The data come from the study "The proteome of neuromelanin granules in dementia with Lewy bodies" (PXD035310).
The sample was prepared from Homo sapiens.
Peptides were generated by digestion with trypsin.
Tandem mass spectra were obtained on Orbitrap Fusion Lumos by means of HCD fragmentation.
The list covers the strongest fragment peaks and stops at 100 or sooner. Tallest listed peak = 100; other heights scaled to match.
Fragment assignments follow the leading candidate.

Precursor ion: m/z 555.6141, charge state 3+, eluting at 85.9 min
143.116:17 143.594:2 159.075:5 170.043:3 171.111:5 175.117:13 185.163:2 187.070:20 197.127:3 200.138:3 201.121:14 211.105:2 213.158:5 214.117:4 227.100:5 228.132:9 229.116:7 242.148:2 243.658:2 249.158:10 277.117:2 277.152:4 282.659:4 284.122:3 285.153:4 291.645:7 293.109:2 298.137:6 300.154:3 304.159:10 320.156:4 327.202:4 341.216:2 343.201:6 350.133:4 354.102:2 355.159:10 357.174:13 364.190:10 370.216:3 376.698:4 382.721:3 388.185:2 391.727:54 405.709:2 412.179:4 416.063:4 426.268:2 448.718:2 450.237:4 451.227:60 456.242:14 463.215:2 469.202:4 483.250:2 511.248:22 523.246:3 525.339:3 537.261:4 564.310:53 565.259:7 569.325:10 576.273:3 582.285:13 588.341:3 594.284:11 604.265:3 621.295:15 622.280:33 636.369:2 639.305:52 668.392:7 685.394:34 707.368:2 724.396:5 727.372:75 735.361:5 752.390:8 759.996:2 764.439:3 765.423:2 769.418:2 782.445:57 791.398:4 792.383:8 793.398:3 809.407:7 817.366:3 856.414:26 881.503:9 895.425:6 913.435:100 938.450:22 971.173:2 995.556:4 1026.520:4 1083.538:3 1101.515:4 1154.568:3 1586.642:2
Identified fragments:
143.116 a1
159.075 int(GE-CO)
171.111 b1
175.117 y1
187.070 int(GE)
200.138 a2
227.100 int(PE)
228.132 b2
242.148 int(AGL)
249.158 int(YL-CO)
277.117 int(FE)
277.152 int(YL)
282.659 y4(2+)
284.122 int(GPE)
285.153 b3
293.109 int(EY)
298.137 int(PEA)
300.154 int(LGE)
304.159 y2
350.133 int(GEY)
355.159 int(GPEA)
357.174 int(GLGE)
364.190 y5(2+)
451.227 y3
463.215 int(LGEY)
483.250 a5
511.248 b5
564.310 y4
582.285 b6
621.295 b7-H2O
639.305 b7
724.396 a8
727.372 y5
752.390 b8
791.398 b9-H2O
809.407 b9
856.414 y6
895.425 y7-H2O
913.435 y7
938.450 b10
1026.520 y8
1083.538 y9
1101.515 b11
1154.568 y10
Call: [+57.0215]-LGGPEAGLGEYLFER
Confidence in the match: medium